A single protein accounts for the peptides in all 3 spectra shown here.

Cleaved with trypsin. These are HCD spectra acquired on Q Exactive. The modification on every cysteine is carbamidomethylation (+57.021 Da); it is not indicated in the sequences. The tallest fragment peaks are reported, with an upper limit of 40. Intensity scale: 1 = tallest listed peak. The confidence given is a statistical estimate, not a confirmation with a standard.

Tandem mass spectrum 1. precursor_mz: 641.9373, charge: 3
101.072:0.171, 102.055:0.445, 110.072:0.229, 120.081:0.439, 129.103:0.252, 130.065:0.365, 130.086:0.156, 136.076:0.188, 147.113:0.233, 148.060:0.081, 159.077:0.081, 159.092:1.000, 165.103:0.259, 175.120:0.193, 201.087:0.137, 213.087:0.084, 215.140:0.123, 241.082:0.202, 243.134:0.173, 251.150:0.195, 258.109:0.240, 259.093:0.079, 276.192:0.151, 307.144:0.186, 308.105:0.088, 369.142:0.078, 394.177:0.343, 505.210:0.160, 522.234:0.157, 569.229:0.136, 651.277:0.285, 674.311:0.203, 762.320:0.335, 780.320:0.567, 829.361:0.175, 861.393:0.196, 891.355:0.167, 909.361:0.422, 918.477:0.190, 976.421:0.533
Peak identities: 147.113 [y1], 307.144 [y2], 394.177 [y3], 522.234 [y4], 651.277 [y5], 780.320 [y6], 909.361 [y7], 243.134 [b2], 829.361 [b7], 129.103 [y1-H2O], 130.086 [y1-NH3], 505.210 [y4-NH3], 891.355 [y7-H2O], 215.140 [a2], 201.087 [internal EA], 241.082 [internal EE-H2O], 258.109 [internal EQ], 259.093 [internal EE], 101.072 [immonium Q], 102.055 [immonium E], 159.092 [immonium W]
Likeliest peptide: LEQEAEEWEEEQSCK
Estimated probability: 99%
Lower-ranked matches: none found

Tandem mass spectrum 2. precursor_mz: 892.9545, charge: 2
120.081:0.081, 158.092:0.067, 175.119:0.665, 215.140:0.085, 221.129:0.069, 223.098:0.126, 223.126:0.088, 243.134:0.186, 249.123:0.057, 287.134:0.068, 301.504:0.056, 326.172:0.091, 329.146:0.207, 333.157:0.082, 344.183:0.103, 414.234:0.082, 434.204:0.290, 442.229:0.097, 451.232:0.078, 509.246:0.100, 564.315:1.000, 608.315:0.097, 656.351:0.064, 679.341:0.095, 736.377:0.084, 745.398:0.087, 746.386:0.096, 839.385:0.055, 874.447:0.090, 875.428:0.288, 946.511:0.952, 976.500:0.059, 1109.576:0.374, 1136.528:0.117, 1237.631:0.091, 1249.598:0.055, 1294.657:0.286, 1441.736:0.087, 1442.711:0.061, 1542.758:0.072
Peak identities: 175.119 [y1], 509.246 [y4], 608.315 [y5], 736.377 [y6], 946.511 [y8], 1109.576 [y9], 1237.631 [y10], 1294.657 [y11], 1441.736 [y12], 1542.758 [y13], 243.134 [b2], 344.183 [b3], 839.385 [b7], 158.092 [y1-NH3], 326.172 [b3-H2O], 215.140 [a2], 221.129 [internal TF-CO], 249.123 [internal TF], 333.157 [internal FGQ], 434.204 [internal TFGQ], 120.081 [immonium F]
Likeliest peptide: IETFGQYPLQVNGYR
Estimated probability: 99%
Lower-ranked matches: none found

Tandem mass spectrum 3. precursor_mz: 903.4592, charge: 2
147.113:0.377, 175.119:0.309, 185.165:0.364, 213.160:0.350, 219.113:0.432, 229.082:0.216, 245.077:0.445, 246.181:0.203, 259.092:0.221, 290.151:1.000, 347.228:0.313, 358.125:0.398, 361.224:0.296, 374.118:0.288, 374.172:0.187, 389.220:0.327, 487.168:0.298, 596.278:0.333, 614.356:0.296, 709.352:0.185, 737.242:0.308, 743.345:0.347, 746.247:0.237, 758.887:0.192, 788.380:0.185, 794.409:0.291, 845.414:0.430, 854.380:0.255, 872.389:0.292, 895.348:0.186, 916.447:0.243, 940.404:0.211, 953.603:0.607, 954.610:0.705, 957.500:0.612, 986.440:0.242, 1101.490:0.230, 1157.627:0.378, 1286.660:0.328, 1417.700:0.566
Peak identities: 147.113 [y1], 246.181 [y2], 347.228 [y3], 957.500 [y9], 1157.627 [y11], 1286.660 [y12], 1417.700 [y13], 709.352 [y13++], 758.887 [y14++], 794.409 [y15++], 219.113 [b2], 290.151 [b3], 389.220 [b4], 361.224 [a4]
Likeliest peptide: FAAVMESIHDASTVTVK
Estimated probability: 99%
Lower-ranked matches: none found

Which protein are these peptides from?
Ubiquitin carboxyl-terminal hydrolase 28 (USP28, Q5ZID5, Gallus gallus).

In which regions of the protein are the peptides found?
IETFGQYPLQVNGYR (304-318), LEQEAEEWEEEQSCK (691-705), FAAVMESIHDASTVTVK (1031-1047).

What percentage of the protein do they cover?
The covered part amounts to 47 of 1047 residues (4%).